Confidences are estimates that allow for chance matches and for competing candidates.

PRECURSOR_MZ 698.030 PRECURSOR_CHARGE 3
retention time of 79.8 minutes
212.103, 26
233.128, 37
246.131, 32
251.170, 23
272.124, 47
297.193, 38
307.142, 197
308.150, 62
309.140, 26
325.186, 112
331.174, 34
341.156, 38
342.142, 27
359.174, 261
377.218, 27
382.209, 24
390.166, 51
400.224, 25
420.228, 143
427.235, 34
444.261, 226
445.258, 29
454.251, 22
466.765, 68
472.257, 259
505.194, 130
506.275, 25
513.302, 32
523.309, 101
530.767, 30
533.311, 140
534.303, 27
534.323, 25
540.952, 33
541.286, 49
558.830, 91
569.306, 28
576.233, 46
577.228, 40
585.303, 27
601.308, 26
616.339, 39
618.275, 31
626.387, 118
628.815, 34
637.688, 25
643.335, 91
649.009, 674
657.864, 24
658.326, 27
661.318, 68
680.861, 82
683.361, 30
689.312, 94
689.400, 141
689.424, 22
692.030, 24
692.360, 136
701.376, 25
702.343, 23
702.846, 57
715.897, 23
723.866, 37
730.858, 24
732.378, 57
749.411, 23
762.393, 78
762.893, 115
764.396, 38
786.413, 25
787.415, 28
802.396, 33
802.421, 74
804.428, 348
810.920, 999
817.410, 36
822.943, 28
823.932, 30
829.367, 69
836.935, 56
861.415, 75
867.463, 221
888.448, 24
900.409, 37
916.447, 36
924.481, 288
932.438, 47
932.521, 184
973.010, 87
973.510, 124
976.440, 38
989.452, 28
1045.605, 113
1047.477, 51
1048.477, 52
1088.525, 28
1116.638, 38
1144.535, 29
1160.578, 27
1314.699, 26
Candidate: FPNLPYDDALKDGILLC[+57.0215]K
P(correct): 99%
Also possible: none found
Chemical formula: C96H150N22O28S | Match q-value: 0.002
Peak labels:
307.14  y2
325.19  internal PNL
331.17  a3
342.14  b3-NH3
359.17  b3
420.23  y3
444.26  a4
454.25  b4-H2O
472.26  b4
533.31  y4
569.31  b5
585.30  internal PNLPY
628.82  b11-H2O++
649.01  y17+++
680.86  y12++
692.03  p-H2O+++
692.36  p-NH3+++
732.38  b6
762.39  y13++
762.89  y13++ M+1
810.92  y14++
836.94  b15++
867.46  y15++
924.48  y16++
973.01  y17++
973.51  y17++ M+1

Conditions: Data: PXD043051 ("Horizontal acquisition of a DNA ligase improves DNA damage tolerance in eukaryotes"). Sample origin: Adineta vaga. Sample details: material: whole animal soluble protein extract. Protease used: trypsin. The mass spectrometer used for acquisition was timsTOF Pro.